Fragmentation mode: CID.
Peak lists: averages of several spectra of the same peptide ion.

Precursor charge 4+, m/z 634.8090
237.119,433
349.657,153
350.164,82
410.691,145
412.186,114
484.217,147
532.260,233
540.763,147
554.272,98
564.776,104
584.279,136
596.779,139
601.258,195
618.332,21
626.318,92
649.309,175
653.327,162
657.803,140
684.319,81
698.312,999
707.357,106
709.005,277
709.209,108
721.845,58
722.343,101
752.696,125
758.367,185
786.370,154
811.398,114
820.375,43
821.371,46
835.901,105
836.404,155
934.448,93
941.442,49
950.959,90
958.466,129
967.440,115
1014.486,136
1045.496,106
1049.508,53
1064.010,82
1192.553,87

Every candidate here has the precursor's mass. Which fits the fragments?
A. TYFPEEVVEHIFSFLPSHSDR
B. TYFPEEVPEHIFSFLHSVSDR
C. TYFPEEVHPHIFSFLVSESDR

A.

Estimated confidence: near certain, 99%
Peak labels: a2 237.119; y6^2 349.657; y6^2 M+1 350.164; b3 412.186; int PEEVV 554.272; y10^2 596.779; y5 601.258; y11^2 653.327; y6 698.312; y18^3 709.005; y12^2 721.845; y12^2 M+1 722.343; y13^2 786.370; y7 811.398; y14^2 835.901; y14^2 M+1 836.404; y8-17 941.442; y8 958.466; y17^2 1014.486; y9 1045.496; y10 1192.553